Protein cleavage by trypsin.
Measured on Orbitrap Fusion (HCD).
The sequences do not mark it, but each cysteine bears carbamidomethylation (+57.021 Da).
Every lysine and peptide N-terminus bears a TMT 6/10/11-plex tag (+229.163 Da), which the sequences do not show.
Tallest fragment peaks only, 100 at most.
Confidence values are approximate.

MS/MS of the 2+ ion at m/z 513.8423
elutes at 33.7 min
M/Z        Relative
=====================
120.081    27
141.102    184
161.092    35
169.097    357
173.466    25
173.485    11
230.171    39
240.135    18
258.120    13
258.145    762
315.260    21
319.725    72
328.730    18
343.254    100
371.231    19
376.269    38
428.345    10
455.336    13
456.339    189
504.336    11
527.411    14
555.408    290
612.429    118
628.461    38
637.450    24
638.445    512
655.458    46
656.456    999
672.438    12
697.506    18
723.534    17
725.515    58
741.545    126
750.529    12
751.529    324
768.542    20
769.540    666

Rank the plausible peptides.
  LLVTLPAA (0.99)

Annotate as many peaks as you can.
[(141.102, "internal PA-CO"), (161.092, "y2"), (169.097, "internal PA"), (230.171, "tag ion"), (240.135, "y3-H2O"), (258.145, "y3"), (315.260, "a1"), (343.254, "b1"), (371.231, "y4"), (428.345, "a2"), (456.339, "b2"), (527.411, "a3"), (555.408, "b3"), (628.461, "a4"), (638.445, "b4-H2O"), (656.456, "b4"), (741.545, "a5"), (751.529, "b5-H2O"), (769.540, "b5")]

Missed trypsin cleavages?
No site was missed.

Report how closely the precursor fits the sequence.
Taking 513.8417 as the calculated m/z, the error equals +1.2 ppm.